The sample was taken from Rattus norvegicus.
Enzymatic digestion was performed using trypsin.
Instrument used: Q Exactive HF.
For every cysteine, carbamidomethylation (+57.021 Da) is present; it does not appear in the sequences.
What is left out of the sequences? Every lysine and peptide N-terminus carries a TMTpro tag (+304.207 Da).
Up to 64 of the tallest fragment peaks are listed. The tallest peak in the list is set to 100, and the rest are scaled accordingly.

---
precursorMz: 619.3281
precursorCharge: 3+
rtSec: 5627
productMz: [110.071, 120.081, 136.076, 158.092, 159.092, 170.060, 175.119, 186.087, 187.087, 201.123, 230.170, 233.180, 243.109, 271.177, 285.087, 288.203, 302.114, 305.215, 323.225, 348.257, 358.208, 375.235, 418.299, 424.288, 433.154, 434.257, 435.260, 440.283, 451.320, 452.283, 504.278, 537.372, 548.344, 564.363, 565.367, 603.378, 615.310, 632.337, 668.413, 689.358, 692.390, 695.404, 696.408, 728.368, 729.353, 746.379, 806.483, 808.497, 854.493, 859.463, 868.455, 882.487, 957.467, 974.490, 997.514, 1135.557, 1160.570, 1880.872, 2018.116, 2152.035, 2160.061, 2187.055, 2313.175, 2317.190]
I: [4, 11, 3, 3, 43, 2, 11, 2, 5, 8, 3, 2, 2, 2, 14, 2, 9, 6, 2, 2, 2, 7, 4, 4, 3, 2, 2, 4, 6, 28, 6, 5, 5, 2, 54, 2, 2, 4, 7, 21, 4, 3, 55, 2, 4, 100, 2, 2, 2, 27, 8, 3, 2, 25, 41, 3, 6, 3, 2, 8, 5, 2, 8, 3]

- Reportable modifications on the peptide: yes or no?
  No reportable modification.

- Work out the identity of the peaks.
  {"imm F": 120.081, "y1-NH3": 158.092, "imm W": 159.092, "y1": 175.119, "GQ internal": 186.087, "SL internal": 201.123, "GGQ internal": 243.109, "y2-NH3": 271.177, "y2": 288.203, "WD internal": 302.114, "whole tag": 305.215, "y3-NH3": 358.208, "y3": 375.235, "a1": 424.288, "MWD internal": 433.154, "b1": 452.283, "y4": 504.278, "a2": 537.372, "b2": 565.367, "y5-NH3": 615.310, "y5": 632.337, "a3": 668.413, "y6": 689.358, "b3": 696.408, "y7-H2O": 728.368, "y7-NH3": 729.353, "y7": 746.379, "a4": 854.493, "y8": 859.463, "b4": 882.487, "y9-NH3": 957.467, "y9": 974.490, "b5": 997.514, "y10": 1160.570}

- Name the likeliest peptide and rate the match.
  FLMWDIGGQESLR
Posterior probability: 99%

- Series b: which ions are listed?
  b1, b2, b3, b4 and b5.

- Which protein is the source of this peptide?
  ADP-ribosylation factor-like protein 5A (Arl5a, P51646), residues 62 to 74 (shared; other genes: 1).